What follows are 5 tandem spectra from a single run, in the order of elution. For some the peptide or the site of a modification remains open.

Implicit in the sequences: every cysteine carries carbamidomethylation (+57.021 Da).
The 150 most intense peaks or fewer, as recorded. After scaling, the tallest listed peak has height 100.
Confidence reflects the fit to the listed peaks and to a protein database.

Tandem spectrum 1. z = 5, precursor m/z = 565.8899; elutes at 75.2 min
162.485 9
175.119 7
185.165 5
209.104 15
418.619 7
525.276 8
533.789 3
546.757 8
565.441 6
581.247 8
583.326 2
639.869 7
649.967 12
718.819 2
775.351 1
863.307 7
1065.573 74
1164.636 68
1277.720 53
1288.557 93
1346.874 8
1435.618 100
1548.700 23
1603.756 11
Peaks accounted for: 175.119 [y1] | 1065.573 [y8] | 1164.636 [y9] | 1277.720 [y10] | 209.104 [b2] | 1288.557 [b11] | 1435.618 [b12] | 1548.700 [b13]
Putative peptide: AHEEELENHAQFLLVNFNHIHKR
Match probability: 0.90
Molecular formula: C126H189N39O36; Calculated mass: 2824.4157 Da; Mass error: -0.9 ppm; Bond coverage: 7 of 22; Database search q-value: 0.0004

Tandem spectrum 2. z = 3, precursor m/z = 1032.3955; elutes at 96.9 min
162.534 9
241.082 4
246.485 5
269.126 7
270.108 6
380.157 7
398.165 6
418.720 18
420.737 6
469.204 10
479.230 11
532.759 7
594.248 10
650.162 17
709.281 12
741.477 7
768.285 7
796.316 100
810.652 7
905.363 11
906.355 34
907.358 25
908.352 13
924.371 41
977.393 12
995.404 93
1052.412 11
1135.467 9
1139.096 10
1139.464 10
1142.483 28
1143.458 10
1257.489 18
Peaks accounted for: 479.230 [y4] | 594.248 [y5] | 709.281 [y6] | 796.316 [y7] | 924.371 [y8] | 995.404 [y9] | 1142.483 [y10] | 1257.489 [y11] | 977.393 [y9-H2O] | 270.108 [b3-H2O] | 398.165 [b4-H2O] | 469.204 [b5-H2O] | 905.363 [b9-H2O] | 906.355 [b9-NH3] | 1052.412 [b10-H2O] | 1139.464 [b11-H2O] | 907.358 [b9-NH3 13C]
Putative peptide: EGTQASEGYFSQS[+79.9663]QEEDFAQSDDCTAK
Match probability: 0.35
Other possibilities: EGTQAS[+79.9663]EGYFSQSQEEDFAQSDDCTAK 0.25; EGTQASEGYFS[+79.9663]QSQEEDFAQSDDCTAK 0.25; EGT[+79.9663]QASEGYFSQSQEEDFAQSDDCTAK 0.05
The fragments leave the site open.

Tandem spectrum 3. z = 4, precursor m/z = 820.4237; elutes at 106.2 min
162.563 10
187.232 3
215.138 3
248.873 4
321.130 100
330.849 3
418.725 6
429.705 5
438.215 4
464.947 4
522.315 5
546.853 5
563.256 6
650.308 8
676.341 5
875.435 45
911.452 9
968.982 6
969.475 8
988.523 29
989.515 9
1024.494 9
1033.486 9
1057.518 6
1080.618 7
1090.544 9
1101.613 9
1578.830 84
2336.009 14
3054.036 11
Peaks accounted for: 522.315 [y4] | 1080.618 [y9] | 1578.830 [y14] | 911.452 [y17(2+)] | 563.256 [b4] | 676.341 [b5] | 875.435 [b7] | 438.215 [b7(2+)] | 988.523 [b8] | 1101.613 [b9] | 1024.494 [y19-NH3(2+)] | 429.705 [b7-NH3(2+)]
Putative peptide: NRYEIAQILLENGADPNATDKLESTPLHR
Match probability: 0.90
Molecular formula: C141H228N42O48; Calculated mass: 3277.6691 Da; Mass error: -1.0 ppm; Bond coverage: 9 of 28; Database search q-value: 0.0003; Protein: 26S proteasome non-ATPase regulatory subunit 10 (LOC113114187, A0A6P6QUF9); Position in protein: 117-145

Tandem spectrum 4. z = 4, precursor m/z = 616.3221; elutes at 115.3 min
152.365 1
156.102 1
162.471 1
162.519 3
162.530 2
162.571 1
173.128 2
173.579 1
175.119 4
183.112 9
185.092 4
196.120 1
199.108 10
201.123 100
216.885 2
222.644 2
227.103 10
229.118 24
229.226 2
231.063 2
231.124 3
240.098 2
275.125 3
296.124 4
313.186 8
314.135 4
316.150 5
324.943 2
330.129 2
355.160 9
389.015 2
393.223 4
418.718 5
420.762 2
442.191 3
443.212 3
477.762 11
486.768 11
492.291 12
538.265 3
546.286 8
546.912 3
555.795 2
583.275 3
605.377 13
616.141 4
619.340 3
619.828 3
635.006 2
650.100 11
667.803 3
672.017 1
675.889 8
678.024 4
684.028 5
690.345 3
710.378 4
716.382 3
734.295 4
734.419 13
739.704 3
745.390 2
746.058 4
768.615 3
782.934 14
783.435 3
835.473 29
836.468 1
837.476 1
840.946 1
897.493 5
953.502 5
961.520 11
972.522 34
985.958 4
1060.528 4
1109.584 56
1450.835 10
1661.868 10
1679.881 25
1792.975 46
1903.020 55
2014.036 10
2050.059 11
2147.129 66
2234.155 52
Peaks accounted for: 175.119 [y1] | 393.223 [y3] | 492.291 [y4] | 605.377 [y5] | 734.419 [y6] | 835.473 [y7] | 972.522 [y8] | 486.768 [y8(2+)] | 1109.584 [y9] | 619.340 [y10(2+)] | 675.889 [y11(2+)] | 782.934 [y13(2+)] | 1679.881 [y14] | 1792.975 [y15] | 2050.059 [y17] | 684.028 [y17(3+)] | 2147.129 [y18] | 716.382 [y18(3+)] | 2234.155 [y19] | 745.390 [y19(3+)] | 229.118 [b2] | 316.150 [b3] | 739.704 [b19(3+)] | 477.762 [y8-H2O(2+)] | 546.286 [y9-H2O(2+)] | 1661.868 [y14-H2O] | 1903.020 [y16-H2O] | 201.123 [a2] | 185.092 [internal SP] | 199.108 [internal PE-CO] | 227.103 [internal PE] | 231.063 [internal DD] | 275.125 [internal HH] | 296.124 [internal SPE-H2O] | 314.135 [internal SPE] | 330.129 [internal DDV] | 355.160 [internal PEQ] | 442.191 [internal SPEQ] | 443.212 [internal LDDV] | 583.275 [internal PEQLD] | 783.435 [y13(2+) 13C] | 836.468 [y7 13C] | 837.476 [y7 13C2]
Putative peptide: DLSPEQLDDVLKHHTEIVFAR
Match probability: 0.99
Molecular formula: C109H172N30O35; Calculated mass: 2461.2601 Da; Mass error: -0.3 ppm; Bond coverage: 17 of 20; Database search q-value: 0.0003; Protein: Sodium/potassium-transporting ATPase subunit alpha (LOC113044615, A0A6P6JLB6); Position in protein: 677-697

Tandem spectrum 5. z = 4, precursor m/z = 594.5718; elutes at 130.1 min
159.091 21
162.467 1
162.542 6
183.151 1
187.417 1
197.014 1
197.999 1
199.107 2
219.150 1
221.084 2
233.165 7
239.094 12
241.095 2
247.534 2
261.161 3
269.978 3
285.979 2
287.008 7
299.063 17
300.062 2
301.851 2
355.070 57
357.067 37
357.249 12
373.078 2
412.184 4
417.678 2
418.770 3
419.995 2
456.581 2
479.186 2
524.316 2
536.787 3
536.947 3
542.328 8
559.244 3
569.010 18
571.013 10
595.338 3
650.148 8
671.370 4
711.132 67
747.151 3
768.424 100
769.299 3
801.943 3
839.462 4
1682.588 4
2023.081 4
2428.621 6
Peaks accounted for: 357.249 [y3] | 542.328 [y5] | 671.370 [y6] | 768.424 [y7] | 839.462 [y8] | 536.787 [b9-H2O(2+)] | 412.184 [internal APEN] | 159.091 [immonium W]
Putative peptide: ETKKEDLVFIFWAPENAPLK
Match probability: 0.90
Molecular formula: C113H171N25O31; Calculated mass: 2374.2573 Da; Mass error: +0.3 ppm; Bond coverage: 5 of 19; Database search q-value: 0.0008; Protein: Cofilin-1 (cfl1, A0A6P6L9Z3); Position in protein: 90-109

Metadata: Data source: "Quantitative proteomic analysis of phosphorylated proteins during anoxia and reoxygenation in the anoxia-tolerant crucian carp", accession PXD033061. Source species: Carassius carassius. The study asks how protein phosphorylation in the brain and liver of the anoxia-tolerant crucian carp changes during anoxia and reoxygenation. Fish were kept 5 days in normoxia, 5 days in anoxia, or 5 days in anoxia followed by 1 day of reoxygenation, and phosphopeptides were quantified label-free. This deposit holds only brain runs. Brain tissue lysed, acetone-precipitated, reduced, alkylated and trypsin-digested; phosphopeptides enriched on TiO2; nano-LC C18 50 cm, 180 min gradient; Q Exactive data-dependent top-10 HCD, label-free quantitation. The sample: material: brain; extract: phosphopeptides (TiO2 enrichment). The digestion used trypsin. Instrument for these spectra: Q Exactive.